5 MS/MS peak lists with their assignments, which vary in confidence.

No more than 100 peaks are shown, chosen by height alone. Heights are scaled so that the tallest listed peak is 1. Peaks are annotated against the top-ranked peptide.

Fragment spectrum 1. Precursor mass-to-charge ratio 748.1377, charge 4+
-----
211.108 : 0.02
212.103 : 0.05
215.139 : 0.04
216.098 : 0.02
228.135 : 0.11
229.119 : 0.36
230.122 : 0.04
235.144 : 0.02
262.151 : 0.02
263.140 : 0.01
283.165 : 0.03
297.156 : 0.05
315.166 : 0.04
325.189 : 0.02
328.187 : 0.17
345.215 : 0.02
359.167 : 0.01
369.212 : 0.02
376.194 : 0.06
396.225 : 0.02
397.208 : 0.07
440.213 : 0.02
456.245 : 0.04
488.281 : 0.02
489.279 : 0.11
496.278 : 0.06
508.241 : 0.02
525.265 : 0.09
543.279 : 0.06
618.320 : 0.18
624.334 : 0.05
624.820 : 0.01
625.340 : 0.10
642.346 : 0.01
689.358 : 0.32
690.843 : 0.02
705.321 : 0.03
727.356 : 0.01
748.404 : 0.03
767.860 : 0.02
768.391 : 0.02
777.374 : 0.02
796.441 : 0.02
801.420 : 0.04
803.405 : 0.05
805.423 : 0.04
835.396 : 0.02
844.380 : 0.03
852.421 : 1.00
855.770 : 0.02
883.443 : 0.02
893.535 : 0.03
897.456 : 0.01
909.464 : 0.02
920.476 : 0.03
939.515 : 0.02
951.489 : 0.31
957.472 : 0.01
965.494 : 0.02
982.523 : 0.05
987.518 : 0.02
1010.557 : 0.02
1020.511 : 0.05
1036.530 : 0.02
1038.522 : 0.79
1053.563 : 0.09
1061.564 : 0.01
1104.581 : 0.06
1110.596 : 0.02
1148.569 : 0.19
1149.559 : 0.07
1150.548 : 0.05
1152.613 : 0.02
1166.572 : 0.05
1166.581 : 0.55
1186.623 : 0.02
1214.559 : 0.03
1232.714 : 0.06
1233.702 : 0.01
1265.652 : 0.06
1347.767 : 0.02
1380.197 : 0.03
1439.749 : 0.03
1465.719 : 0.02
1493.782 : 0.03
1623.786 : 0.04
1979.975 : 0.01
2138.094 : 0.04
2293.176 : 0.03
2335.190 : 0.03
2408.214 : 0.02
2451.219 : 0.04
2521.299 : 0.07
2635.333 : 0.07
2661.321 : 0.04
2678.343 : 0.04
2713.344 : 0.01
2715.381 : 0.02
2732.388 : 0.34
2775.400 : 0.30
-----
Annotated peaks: 488.281: y4, 625.340: y5, 796.441: y6, 982.523: y7, 1053.563: y8, 1152.613: y9, 1439.749: y12, 805.423: y14^2+, 2451.219: y21, 2678.343: y23, 2775.400: y24, 215.139: b2, 1265.652: b11, 690.843: b12^2+, 965.494: y7-NH3, 1036.530: y8-NH3, 2661.321: y23-NH3, 624.334: b11-H2O^2+, 624.820: b11-NH3^2+
Candidates:
1. LTPNLDTWRPADAVESAVAWK[Carbamyl]HAIER 40%
2. something else 60%

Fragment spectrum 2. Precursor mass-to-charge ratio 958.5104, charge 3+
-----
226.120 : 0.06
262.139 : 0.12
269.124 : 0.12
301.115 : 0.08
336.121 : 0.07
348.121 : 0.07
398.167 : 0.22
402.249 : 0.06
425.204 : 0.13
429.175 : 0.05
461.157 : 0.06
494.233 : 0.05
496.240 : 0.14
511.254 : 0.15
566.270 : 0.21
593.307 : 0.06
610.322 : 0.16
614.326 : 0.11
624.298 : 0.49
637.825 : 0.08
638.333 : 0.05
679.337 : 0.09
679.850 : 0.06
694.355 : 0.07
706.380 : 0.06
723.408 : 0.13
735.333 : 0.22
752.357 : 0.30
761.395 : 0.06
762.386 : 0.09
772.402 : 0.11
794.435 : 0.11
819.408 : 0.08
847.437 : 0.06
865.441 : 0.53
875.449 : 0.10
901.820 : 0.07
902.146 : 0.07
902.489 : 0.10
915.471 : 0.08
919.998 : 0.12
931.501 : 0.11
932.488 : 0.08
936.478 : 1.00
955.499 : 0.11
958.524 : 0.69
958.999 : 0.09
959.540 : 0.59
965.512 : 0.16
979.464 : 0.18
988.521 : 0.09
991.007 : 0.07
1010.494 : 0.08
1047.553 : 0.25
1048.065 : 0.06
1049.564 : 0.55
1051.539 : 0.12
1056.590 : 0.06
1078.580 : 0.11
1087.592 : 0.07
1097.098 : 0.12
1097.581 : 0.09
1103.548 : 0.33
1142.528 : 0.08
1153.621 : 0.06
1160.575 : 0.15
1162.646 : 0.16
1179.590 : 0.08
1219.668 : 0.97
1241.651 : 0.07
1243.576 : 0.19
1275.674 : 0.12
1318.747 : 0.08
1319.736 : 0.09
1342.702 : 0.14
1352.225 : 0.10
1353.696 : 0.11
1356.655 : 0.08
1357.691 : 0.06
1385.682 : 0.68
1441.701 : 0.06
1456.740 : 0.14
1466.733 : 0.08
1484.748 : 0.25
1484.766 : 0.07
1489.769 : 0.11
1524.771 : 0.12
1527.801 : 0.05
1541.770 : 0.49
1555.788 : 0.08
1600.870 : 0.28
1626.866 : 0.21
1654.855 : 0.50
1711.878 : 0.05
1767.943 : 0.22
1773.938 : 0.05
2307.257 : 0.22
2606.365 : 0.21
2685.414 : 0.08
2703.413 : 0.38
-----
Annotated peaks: 262.139: y2, 425.204: y3, 496.240: y4, 624.298: y6, 752.357: y7, 865.441: y8, 936.478: y9, 1049.564: y10, 1162.646: y11, 1219.668: y12, 1318.747: y13, 1600.870: y16, 955.499: y19^2+, 991.007: y20^2+, 1047.553: y21^2+, 1097.098: y22^2+, 1153.621: y23^2+, 2606.365: y26, 2703.413: y27, 1555.788: b16, 1654.855: b17, 1711.878: b18, 2307.257: b24, 735.333: y7-NH3, 847.437: y8-H2O, 2685.414: y27-H2O, 1527.801: a16, 1626.866: a17, 226.120: int PQ, 269.124: int PGN, 301.115: int GNE, 398.167: int PGNE, 511.254: int PGNEL, 610.322: int PGNELV
Candidates:
1. VAPGNELVIAHGN[Deamidated]GPQVGLLALQGAAYDK 90%
Theoretical neutral mass: 2872.5083 Da
Precursor error: +0.4 ppm
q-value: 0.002

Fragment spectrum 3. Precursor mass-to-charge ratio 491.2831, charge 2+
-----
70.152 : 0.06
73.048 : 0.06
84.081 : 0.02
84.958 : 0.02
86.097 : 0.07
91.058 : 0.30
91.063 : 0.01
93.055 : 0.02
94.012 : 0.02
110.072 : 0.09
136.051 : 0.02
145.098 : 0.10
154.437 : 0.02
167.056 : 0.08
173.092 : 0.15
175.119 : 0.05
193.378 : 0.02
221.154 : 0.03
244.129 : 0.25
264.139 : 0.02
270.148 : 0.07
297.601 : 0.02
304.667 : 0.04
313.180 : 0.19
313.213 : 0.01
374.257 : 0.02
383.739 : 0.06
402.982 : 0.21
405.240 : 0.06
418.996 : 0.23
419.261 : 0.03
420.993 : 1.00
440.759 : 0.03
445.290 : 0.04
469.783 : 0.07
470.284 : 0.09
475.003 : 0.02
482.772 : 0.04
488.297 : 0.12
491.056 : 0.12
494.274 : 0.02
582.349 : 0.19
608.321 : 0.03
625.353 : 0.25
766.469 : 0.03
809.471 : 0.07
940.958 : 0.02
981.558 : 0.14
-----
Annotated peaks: 175.119: y1, 488.297: y4, 625.353: y5, 313.180: y5^2+, 809.471: y7, 405.240: y7^2+, 440.759: y8^2+, 173.092: b2, 244.129: b3, 494.274: b5, 470.284: y4-H2O, 608.321: y5-NH3, 304.667: y5-NH3^2+, 145.098: a2, 482.772: precursor-NH3^2+, 981.558: precursor, 86.097: imm(L/I), 110.072: imm(H)
Candidates:
1. TAAIHAK[Carbamyl]AR 75%
2. something else 25%

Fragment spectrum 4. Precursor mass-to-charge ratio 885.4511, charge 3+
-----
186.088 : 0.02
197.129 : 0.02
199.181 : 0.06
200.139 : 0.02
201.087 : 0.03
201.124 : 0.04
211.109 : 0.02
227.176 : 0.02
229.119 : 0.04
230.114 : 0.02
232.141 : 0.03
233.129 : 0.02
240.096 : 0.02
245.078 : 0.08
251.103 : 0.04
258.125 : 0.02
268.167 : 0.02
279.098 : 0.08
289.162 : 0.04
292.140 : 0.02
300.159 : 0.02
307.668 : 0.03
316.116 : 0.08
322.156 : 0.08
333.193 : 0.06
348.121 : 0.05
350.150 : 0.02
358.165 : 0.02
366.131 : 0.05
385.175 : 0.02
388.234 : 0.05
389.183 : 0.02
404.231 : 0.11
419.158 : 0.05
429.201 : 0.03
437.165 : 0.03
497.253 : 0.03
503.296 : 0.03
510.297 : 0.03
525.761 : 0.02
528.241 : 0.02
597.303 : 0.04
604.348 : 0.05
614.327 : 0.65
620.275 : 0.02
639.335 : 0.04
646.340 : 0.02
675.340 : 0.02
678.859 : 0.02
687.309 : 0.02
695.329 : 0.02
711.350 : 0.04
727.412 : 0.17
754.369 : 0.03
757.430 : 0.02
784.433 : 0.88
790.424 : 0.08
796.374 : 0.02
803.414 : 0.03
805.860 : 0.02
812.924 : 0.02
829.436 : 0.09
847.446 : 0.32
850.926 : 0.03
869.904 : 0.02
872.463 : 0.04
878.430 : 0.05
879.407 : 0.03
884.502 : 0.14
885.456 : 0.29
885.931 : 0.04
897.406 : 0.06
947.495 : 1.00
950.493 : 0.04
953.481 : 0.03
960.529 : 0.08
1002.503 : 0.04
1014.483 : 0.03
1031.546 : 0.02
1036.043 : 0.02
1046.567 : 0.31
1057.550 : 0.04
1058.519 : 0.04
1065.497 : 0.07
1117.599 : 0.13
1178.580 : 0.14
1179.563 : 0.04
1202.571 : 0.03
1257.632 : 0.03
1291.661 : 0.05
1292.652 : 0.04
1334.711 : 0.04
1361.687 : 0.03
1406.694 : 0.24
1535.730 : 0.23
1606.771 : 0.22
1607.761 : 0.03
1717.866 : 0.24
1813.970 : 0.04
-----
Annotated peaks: 289.162: y2, 388.234: y3, 614.327: y5, 307.668: y5^2+, 727.412: y6, 784.433: y7, 947.495: y8, 1046.567: y9, 1117.599: y10, 1361.687: y12, 350.150: b2, 385.175: b6^2+, 897.406: b8, 1065.497: b10, 1178.580: b11, 1291.661: b12, 646.340: b12^2+, 1406.694: b13, 1535.730: b14, 1606.771: b15, 597.303: y5-NH3, 1002.503: y19-NH3^2+, 695.329: b13-NH3^2+, 322.156: a2, 186.088: int GQ, 199.181: int LL-CO, 201.087: int EA, 201.124: int LD-CO, 227.176: int LL, 229.119: int LD, 245.078: int DE, 268.167: int GLP, 292.140: int PHG, 300.159: int EAV, 316.116: int DEA, 358.165: int LDE, 429.201: int LDEA, 510.297: int PALLD, 639.335: int PALLDE, 1607.761: b15 M+1
Candidates:
1. WYGQPHGAPALLDEAVYGLPEVNR via the M+2 peak 99%
Theoretical neutral mass: 2651.3132 Da

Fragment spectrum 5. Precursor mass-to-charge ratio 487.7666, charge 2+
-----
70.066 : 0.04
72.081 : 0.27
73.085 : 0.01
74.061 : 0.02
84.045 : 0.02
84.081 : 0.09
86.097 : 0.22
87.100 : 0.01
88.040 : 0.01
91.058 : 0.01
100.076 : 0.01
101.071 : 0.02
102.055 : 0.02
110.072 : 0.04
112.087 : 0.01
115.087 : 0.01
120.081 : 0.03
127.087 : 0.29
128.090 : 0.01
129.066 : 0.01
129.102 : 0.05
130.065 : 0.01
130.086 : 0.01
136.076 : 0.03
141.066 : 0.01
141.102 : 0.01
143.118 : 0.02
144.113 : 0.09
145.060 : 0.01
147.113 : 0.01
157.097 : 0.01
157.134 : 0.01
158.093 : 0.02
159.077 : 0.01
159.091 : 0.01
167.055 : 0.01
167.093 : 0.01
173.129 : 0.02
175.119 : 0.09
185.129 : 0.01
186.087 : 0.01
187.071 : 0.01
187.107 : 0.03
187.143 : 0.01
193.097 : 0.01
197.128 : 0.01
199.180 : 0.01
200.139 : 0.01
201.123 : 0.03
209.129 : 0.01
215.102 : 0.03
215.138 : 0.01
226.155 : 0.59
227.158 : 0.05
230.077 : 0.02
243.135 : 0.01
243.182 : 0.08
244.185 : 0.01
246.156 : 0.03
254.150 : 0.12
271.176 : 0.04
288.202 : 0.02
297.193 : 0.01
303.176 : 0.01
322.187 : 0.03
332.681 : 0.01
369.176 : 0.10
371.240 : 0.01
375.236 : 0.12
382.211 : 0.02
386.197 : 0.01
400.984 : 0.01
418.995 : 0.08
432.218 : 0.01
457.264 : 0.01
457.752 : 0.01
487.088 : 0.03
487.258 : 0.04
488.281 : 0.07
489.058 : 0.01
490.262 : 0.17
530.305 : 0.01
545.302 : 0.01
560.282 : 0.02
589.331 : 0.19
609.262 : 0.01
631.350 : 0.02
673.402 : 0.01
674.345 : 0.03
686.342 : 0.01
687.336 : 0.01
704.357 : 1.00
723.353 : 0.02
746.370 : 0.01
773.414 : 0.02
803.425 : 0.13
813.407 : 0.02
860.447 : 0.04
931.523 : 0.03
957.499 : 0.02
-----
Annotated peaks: 175.119: y1, 288.202: y2, 375.236: y3, 490.262: y4, 589.331: y5, 704.357: y6, 803.425: y7, 271.176: b2, 687.336: b6, 158.093: y1-NH3, 686.342: y6-H2O, 254.150: b2-NH3, 369.176: b3-NH3, 144.113: a1, 243.182: a2, 173.129: int SL-CO, 187.107: int VD-CO, 201.123: int SL, 215.102: int VD, 72.081: imm(V), 86.097: imm(L/I), 88.040: imm(D), 112.087: imm(R-NH3), 73.085: imm(V) M+1, 87.100: imm(L/I) M+1, 244.185: a2 M+1
Candidates:
1. K[Carbamyl]VDVDSLR 80%
2. [Carbamyl]-KVDVDSLR 10%
These differ only in where the modification sits.

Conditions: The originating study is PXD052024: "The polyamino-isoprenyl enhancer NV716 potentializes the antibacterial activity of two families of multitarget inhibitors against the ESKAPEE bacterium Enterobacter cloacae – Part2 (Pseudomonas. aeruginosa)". The sample was sourced from Pseudomonas aeruginosa BWHPSA046. Lysate (1 mg/mL) incubated with CyC32yne 200 µM or DMSO overnight; click reaction with desthiobiotin-PEG3-azide; acetone precipitation; streptavidin enrichment; in-gel trypsin digestion; nanoLC-MS/MS on Q Exactive Plus (HCD). Proteins were subjected to digestion with trypsin. Data acquired on Q Exactive Plus. These are deconvoluted peaks, so an ion of higher charge, the precursor included, can appear at its 1+ m/z.